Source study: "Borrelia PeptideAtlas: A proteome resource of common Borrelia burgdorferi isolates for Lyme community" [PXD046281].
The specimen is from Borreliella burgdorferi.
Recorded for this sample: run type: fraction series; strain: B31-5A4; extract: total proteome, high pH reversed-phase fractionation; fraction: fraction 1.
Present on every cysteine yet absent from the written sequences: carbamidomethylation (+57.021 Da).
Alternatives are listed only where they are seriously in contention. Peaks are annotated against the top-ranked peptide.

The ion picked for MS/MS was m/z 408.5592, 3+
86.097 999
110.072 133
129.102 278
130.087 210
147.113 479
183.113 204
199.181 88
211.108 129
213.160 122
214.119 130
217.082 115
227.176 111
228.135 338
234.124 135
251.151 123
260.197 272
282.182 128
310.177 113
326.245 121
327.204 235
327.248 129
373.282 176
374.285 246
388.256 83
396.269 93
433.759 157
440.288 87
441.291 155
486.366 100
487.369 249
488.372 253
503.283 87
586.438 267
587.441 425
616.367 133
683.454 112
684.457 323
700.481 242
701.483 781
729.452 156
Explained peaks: immonium L/I (86.097) | immonium H (110.072) | y1-H2O (129.102) | y1-NH3 (130.087) | y1 (147.113) | a2 (217.082) | y8+++ (327.204) | y3 (388.256) | y7++ (433.759) | y4 (503.283) | y5 (616.367) | y6 (729.452)
Peptide: N(deam)EIHILDLQK (prob. 98%)
Modifications: deamidation on N1; Molecular formula: C54H90N14O18; Precursor mass error: +0.0 ppm; Precursor neutral mass: 1222.656 Da; Order not fixed by the main ion series: N1-E2, L8-Q9